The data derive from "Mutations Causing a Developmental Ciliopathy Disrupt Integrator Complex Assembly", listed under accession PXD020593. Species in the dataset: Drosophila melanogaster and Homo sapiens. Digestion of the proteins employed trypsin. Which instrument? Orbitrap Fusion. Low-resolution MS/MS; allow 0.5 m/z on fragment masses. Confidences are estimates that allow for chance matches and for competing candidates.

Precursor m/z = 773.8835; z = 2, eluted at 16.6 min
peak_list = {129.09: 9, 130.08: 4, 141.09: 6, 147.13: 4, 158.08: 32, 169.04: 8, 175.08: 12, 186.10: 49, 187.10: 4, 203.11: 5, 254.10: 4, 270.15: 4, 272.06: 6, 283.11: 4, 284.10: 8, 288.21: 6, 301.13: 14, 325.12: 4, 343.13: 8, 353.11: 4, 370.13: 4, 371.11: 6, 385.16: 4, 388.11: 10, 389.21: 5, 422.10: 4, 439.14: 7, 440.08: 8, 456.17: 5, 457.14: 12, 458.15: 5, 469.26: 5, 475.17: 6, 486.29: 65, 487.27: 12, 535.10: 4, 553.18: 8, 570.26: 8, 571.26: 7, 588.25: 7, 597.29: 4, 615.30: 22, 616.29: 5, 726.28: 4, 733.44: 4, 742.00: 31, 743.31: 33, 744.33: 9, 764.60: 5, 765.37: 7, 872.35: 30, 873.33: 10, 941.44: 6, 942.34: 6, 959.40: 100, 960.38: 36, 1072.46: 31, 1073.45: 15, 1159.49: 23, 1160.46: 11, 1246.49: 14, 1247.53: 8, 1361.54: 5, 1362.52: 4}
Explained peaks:
y1 +K: 147.13
y4 +QM(+15.99)I: 535.10
y11: 1361.54
b2 +KG: 186.10
y1-H2O: 129.09
b2-NH3: 169.04
b4-NH3: 385.16
a2: 158.08
y11 iso1: 1362.52
Call: KGESNFFTTQM(+15.99)IK
Estimated confidence: good, 85%
Modified residues: oxidation on M11 | Chemical formula: C68H107N17O22S | Explained intensity: 15% | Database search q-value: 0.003 | Protein match: Integrator complex subunit 11 (IntS11, Q9VAH9) | Position in protein: 115-127 | Taxon: Drosophila melanogaster | Residues the ladder does not order: K1-G2, E3-T9, Q10-I12